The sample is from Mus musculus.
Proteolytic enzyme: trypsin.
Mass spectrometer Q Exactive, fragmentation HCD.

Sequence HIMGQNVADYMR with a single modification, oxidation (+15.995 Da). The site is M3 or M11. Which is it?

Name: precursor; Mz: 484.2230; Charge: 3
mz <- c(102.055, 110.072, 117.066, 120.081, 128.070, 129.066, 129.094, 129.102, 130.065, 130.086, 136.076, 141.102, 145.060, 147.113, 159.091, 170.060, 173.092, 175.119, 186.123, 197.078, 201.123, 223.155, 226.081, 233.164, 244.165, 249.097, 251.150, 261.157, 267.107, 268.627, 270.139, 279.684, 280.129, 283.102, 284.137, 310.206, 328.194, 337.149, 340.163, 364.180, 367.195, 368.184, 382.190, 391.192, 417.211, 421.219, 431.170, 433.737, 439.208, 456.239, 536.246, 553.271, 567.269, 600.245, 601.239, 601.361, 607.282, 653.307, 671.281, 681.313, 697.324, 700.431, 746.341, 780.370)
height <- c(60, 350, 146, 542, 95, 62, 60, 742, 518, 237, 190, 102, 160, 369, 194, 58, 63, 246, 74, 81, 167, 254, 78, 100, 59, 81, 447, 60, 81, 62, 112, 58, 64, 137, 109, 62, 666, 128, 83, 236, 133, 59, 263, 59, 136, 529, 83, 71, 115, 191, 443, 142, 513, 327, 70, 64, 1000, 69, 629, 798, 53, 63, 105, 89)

The observation of b5 at 567.269, y5 at 671.281 and b6 at 681.313 is consistent with M11 and inconsistent with M3. The modification is on M11: HIMGQNVADYM[Oxidation]R.

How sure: near certain
Labelled peaks: 175.119 is y1; 600.245 is y4; 671.281 is y5; 251.150 is b2; 382.190 is b3; 439.208 is b4; 567.269 is b5; 284.137 is b5^2+; 681.313 is b6; 421.219 is y3-64; 536.246 is y4-64; 607.282 is y5-64; 364.180 is b3-18; 417.211 is b8-18^2+; 223.155 is a2; 431.170 is internal MGQN; 110.072 is imm H; 136.076 is imm Y